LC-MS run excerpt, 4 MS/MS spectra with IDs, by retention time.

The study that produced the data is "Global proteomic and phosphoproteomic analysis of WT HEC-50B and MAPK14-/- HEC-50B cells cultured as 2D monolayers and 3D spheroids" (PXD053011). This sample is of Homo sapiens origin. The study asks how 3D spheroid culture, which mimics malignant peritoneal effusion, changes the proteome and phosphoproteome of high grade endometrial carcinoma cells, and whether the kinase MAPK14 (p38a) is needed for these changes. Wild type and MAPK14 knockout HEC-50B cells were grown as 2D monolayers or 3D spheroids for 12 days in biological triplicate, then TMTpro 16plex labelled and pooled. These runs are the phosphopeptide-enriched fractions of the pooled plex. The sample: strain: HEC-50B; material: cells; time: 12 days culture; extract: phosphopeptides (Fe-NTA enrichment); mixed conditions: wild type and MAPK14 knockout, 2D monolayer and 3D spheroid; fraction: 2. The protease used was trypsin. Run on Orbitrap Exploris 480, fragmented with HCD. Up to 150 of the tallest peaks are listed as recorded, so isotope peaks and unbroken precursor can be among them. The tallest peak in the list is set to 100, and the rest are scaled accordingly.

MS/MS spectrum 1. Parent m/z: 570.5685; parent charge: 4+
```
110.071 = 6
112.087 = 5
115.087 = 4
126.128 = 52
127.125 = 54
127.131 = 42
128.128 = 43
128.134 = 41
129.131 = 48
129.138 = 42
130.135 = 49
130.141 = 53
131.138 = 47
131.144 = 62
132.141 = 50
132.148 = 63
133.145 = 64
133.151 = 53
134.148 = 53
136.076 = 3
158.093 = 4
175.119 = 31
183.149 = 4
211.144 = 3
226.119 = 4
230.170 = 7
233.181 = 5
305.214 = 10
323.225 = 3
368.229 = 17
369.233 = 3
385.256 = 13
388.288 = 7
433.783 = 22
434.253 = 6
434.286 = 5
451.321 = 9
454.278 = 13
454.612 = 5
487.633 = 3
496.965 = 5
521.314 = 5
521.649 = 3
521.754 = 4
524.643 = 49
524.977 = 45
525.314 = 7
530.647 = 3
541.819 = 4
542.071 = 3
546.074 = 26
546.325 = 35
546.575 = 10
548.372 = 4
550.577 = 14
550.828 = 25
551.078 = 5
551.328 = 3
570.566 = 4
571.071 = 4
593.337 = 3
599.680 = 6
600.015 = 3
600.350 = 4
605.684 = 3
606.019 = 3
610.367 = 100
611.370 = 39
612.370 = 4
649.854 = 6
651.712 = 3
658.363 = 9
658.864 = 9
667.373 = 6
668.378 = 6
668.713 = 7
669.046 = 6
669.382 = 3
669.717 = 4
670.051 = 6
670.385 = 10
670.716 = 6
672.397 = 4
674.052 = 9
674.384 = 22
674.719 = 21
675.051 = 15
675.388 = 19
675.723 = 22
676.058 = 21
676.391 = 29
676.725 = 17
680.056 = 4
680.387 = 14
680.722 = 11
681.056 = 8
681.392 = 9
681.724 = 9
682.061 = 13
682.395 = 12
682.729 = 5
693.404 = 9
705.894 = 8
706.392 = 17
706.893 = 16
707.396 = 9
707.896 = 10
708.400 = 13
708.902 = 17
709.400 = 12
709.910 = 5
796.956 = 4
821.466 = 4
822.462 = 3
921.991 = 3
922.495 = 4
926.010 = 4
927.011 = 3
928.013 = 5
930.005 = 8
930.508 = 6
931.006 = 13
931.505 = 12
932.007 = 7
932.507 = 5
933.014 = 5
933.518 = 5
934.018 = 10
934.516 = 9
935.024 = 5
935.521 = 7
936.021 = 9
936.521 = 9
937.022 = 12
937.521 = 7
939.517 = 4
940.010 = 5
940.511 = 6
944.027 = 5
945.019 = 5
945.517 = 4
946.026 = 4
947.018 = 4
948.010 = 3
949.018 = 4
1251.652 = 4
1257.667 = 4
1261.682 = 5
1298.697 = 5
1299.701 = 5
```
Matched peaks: 175.119 is y1, 385.256 is y3, 610.367 is y5, 434.253 is b1, 433.783 is b2 2+, 454.278 is b7 3+, 496.965 is b8 3+, 948.010 is b11 2+, 158.093 is y1-NH3, 368.229 is y3-NH3, 593.337 is y5-NH3, 693.404 is y6-H3PO4, 821.466 is y7-H3PO4, 658.363 is y12-H3PO4 2+, 672.397 is b7-NH3 2+, 546.074 is precursor-H3PO4 4+, 570.566 is precursor 4+, 112.087 is imm. R-NH3, 305.214 is whole tag, 126.128 is tag reporter, 127.125 is tag reporter, 127.131 is tag reporter, 128.128 is tag reporter, 128.134 is tag reporter, 129.131 is tag reporter, 129.138 is tag reporter, 130.135 is tag reporter, 130.141 is tag reporter, 131.138 is tag reporter, 131.144 is tag reporter, 132.141 is tag reporter, 132.148 is tag reporter, 133.145 is tag reporter, 133.151 is tag reporter, 134.148 is tag reporter, 369.233 is y3-NH3 M+1, 434.286 is b2 2+ M+1, 454.612 is b7 3+ M+1, 546.325 is precursor-H3PO4 4+ M+1, 546.575 is precursor-H3PO4 4+ M+2, 611.370 is y5 M+1, 612.370 is y5 M+2, 658.864 is y12-H3PO4 2+ M+1
Proposed peptide: (tmtpro)-EK(tmtpro)PPSGRQT(ph)PQPLR 98%
Molecular formula: C84[13C]14H166N25[15N]4O30P

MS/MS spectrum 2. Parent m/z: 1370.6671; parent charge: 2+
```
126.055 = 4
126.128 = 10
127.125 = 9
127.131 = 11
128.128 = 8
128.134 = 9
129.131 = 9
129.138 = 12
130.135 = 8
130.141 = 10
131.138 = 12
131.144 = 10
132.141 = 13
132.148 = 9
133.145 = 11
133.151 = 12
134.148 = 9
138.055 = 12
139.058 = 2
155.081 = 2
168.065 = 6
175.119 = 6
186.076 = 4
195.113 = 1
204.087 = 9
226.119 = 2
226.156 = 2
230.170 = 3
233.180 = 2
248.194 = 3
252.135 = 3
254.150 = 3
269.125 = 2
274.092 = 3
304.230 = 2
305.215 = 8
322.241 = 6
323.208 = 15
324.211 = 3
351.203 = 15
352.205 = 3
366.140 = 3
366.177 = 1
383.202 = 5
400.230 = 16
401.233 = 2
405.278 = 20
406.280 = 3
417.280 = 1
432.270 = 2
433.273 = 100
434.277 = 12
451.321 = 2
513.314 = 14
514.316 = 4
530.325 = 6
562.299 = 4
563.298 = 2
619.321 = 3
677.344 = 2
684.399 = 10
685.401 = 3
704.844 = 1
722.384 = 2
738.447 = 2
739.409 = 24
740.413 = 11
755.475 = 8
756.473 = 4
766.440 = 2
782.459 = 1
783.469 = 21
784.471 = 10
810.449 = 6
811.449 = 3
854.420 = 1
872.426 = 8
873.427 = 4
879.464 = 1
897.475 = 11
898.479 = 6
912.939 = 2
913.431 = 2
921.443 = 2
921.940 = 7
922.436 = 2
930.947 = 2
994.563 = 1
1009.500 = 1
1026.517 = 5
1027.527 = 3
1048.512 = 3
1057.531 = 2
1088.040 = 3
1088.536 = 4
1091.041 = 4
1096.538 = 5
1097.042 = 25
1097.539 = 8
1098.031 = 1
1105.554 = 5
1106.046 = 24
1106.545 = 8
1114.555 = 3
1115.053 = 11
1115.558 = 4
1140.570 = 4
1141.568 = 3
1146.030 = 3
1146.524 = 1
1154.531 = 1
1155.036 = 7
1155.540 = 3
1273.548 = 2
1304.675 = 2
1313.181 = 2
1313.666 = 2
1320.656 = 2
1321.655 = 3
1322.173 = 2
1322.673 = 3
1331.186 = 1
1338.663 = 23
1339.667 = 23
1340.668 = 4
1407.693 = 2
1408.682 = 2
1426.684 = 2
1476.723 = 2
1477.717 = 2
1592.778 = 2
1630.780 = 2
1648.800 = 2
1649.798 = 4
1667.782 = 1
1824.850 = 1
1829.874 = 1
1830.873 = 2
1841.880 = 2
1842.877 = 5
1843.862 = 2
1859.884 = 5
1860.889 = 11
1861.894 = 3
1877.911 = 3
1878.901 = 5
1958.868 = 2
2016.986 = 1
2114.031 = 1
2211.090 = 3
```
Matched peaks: 175.119 is y1, 400.230 is y3, 513.314 is y4, 739.409 is y6, 810.449 is y7, 897.475 is y8, 1026.517 is y9, 1140.570 is y10, 1338.663 is y12, 1154.531 is y22 2+, 433.273 is b1, 530.325 is b2, 684.399 is b4, 783.469 is b5, 994.563 is b7, 383.202 is y3-NH3, 722.384 is y6-NH3, 879.464 is y8-H2O, 1009.500 is y9-NH3, 1320.656 is y12-H2O, 1407.693 is y13-H3PO4, 1648.800 is y16-H3PO4, 1859.884 is y18-H3PO4, 1105.554 is y22-H3PO4 2+, 1146.030 is y22-NH3 2+, 766.440 is b5-NH3, 405.278 is a1, 755.475 is a5, 155.081 is int(PG), 195.113 is int(PP), 226.119 is int(PQ), 252.135 is int(PPG), 254.150 is int(PGV), 269.125 is int(PNG), 351.203 is int(PPGV), 366.177 is int(PNGP), 562.299 is int(PPGVPN), 305.215 is whole tag, 126.128 is tag reporter, 127.125 is tag reporter, 127.131 is tag reporter, 128.128 is tag reporter, 128.134 is tag reporter, 129.131 is tag reporter, 129.138 is tag reporter, 130.135 is tag reporter, 130.141 is tag reporter, 131.138 is tag reporter, 131.144 is tag reporter, 132.141 is tag reporter, 132.148 is tag reporter, 133.145 is tag reporter, 133.151 is tag reporter, 134.148 is tag reporter, 352.205 is int(PPGV) M+1, 401.233 is y3 M+1, 406.280 is a1 M+1, 434.277 is b1 M+1, 514.316 is y4 M+1, 563.298 is int(PPGVPN) M+1, 685.401 is b4 M+1, 740.413 is y6 M+1, 756.473 is a5 M+1, 784.471 is b5 M+1, 811.449 is y7 M+1, 898.479 is y8 M+1, 1027.527 is y9 M+1, 1141.568 is y10 M+1, 1146.524 is y22-NH3 2+ M+1, 1321.655 is y12-H2O M+1, 1339.667 is y12 M+1, 1340.668 is y12 M+2, 1649.798 is y16-H3PO4 M+1
Proposed peptide: (tmtpro)-QPPGVPNGPSS(ph)PTNESAPELPQR 95%
Molecular formula: C108[13C]7H184N31[15N]2O42P

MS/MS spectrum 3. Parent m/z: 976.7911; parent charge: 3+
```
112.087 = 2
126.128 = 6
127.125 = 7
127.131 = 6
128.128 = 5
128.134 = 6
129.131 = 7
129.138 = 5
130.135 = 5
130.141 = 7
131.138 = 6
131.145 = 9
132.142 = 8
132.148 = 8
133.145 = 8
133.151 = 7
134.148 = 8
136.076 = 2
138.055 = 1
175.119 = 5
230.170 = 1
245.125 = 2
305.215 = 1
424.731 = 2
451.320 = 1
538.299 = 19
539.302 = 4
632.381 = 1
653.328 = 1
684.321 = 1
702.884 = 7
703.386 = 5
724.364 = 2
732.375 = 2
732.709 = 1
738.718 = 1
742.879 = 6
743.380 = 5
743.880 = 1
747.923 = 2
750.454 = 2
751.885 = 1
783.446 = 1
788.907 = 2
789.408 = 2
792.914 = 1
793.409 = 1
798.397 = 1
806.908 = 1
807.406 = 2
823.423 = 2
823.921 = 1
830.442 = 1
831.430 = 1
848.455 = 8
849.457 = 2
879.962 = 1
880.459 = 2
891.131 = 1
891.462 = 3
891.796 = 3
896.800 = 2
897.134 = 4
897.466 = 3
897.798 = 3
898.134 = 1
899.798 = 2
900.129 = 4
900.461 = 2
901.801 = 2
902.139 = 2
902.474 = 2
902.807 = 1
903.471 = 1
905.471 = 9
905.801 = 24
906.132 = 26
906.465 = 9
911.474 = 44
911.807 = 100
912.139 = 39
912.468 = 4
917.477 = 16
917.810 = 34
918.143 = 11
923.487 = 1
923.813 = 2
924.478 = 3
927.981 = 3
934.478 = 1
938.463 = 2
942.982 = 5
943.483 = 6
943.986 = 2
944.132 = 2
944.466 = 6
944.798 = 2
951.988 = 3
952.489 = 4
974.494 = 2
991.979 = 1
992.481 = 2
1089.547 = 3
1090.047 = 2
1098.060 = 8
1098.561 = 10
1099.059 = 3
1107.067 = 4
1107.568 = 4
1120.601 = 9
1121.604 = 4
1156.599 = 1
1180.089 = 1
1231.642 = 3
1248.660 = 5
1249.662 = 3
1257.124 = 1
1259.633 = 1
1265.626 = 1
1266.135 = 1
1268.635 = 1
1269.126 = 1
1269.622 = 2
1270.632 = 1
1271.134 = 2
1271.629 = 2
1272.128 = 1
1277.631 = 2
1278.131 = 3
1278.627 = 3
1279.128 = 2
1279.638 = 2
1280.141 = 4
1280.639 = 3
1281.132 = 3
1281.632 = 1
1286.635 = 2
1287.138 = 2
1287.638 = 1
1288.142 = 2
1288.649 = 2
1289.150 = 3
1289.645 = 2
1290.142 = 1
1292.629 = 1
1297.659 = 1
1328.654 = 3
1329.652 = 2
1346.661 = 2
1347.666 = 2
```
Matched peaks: 175.119 is y1, 538.299 is y4, 653.328 is y5, 724.364 is y6, 924.478 is y8, 1120.601 is y10, 1248.660 is y11, 702.884 is y12 2+, 788.907 is y14 2+, 632.381 is b3, 848.455 is b5, 424.731 is b5 2+, 905.471 is b6, 245.125 is y2-NH3, 1231.642 is y11-NH3, 751.885 is y13-NH3 2+, 879.962 is y16-H3PO4 2+, 991.979 is y18-H3PO4 2+, 830.442 is b5-H2O, 831.430 is b5-NH3, 974.494 is b7-H3PO4, 944.132 is precursor-H3PO4 3+, 112.087 is imm. R-NH3, 136.076 is imm. Y, 305.215 is whole tag, 126.128 is tag reporter, 127.125 is tag reporter, 127.131 is tag reporter, 128.128 is tag reporter, 128.134 is tag reporter, 129.131 is tag reporter, 129.138 is tag reporter, 130.135 is tag reporter, 130.141 is tag reporter, 131.138 is tag reporter, 131.145 is tag reporter, 132.142 is tag reporter, 132.148 is tag reporter, 133.145 is tag reporter, 133.151 is tag reporter, 134.148 is tag reporter, 539.302 is y4 M+1, 703.386 is y12 2+ M+1, 789.408 is y14 2+ M+1, 849.457 is b5 M+1, 880.459 is y16-H3PO4 2+ M+1, 944.466 is precursor-H3PO4 3+ M+1, 944.798 is precursor-H3PO4 3+ M+2, 992.481 is y18-H3PO4 2+ M+1, 1121.604 is y10 M+1, 1249.662 is y11 M+1
Proposed peptide: (tmtpro)-GNRTDGS(ph)IS(ph)GDRQPVTVADYISR 99%
Molecular formula: C109[13C]7H193N35[15N]2O47P2

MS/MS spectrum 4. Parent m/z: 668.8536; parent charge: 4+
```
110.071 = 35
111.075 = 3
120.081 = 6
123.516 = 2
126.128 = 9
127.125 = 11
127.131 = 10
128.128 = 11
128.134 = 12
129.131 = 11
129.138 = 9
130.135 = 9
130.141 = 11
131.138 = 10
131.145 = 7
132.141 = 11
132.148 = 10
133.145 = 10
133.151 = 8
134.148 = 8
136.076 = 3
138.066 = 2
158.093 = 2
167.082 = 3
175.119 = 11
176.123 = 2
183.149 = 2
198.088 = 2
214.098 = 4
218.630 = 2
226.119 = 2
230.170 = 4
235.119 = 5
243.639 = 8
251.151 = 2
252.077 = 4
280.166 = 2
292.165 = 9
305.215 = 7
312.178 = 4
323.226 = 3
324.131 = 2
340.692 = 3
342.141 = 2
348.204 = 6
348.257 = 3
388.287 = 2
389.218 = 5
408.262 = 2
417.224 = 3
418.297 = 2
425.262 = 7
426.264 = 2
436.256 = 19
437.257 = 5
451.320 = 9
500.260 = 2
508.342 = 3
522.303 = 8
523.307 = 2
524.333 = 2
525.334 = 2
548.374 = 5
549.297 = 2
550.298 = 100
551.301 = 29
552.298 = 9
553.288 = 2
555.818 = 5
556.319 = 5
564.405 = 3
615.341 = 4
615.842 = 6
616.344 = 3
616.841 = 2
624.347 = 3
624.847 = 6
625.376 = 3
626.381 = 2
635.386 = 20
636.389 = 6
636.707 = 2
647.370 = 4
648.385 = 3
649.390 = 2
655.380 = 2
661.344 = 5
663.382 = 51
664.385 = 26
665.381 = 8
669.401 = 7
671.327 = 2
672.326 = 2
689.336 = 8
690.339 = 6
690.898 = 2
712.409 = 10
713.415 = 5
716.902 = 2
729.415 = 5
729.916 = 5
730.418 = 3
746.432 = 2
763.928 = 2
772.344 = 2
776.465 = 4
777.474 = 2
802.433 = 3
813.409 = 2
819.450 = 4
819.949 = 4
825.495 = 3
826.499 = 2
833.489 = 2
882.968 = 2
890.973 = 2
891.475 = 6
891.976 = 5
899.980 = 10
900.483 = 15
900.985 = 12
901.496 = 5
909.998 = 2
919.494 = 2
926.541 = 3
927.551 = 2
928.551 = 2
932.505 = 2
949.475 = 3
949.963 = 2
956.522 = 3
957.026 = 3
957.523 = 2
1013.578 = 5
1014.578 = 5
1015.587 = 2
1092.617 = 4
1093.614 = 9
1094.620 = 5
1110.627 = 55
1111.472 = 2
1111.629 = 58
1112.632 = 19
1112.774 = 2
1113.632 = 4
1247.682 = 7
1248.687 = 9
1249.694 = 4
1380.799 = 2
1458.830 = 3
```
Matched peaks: 175.119 is y1, 312.178 is y2, 425.262 is y3, 524.333 is y4, 625.376 is y5, 712.409 is y6, 825.495 is y7, 926.541 is y8, 1013.578 is y9, 1110.627 is y10, 555.818 is y10 2+, 1247.682 is y11, 624.347 is y11 2+, 729.415 is y13 2+, 436.256 is b1, 550.298 is b2, 663.382 is b3, 776.465 is b4, 833.489 is b5, 158.093 is y1-NH3, 1092.617 is y10-H2O, 615.341 is y11-H2O 2+, 763.928 is y14-H3PO4 2+, 899.980 is y17-H3PO4 2+, 956.522 is y18-H3PO4 2+, 408.262 is a1, 522.303 is a2, 635.386 is a3, 891.475 is precursor 3+, 235.119 is int(HP), 251.151 is int(LH), 348.204 is int(PLH), 110.071 is imm. H, 305.215 is whole tag, 126.128 is tag reporter, 127.125 is tag reporter, 127.131 is tag reporter, 128.128 is tag reporter, 128.134 is tag reporter, 129.131 is tag reporter, 129.138 is tag reporter, 130.135 is tag reporter, 130.141 is tag reporter, 131.138 is tag reporter, 131.145 is tag reporter, 132.141 is tag reporter, 132.148 is tag reporter, 133.145 is tag reporter, 133.151 is tag reporter, 134.148 is tag reporter, 111.075 is imm. H M+1, 176.123 is y1 M+1, 426.264 is y3 M+1, 437.257 is b1 M+1, 523.307 is a2 M+1, 551.301 is b2 M+1, 556.319 is y10 2+ M+1, 626.381 is y5 M+1, 636.389 is a3 M+1, 664.385 is b3 M+1, 713.415 is y6 M+1, 729.916 is y13 2+ M+1, 730.418 is y13 2+ M+2, 777.474 is b4 M+1, 826.499 is y7 M+1, 900.483 is y17-H3PO4 2+ M+1, 900.985 is y17-H3PO4 2+ M+2, 927.551 is y8 M+1, 928.551 is y8 M+2, 957.026 is y18-H3PO4 2+ M+1, 957.523 is y18-H3PO4 2+ M+2, 1014.578 is y9 M+1, 1015.587 is y9 M+2, 1111.629 is y10 M+1, 1112.632 is y10 M+2, 1113.632 is y10 M+3, 1248.687 is y11 M+1, 1249.694 is y11 M+2
Proposed peptide: (tmtpro)-MNILGSQS(ph)PLHPSTLSTVIHR 95%
Molecular formula: C107[13C]7H192N31[15N]2O36PS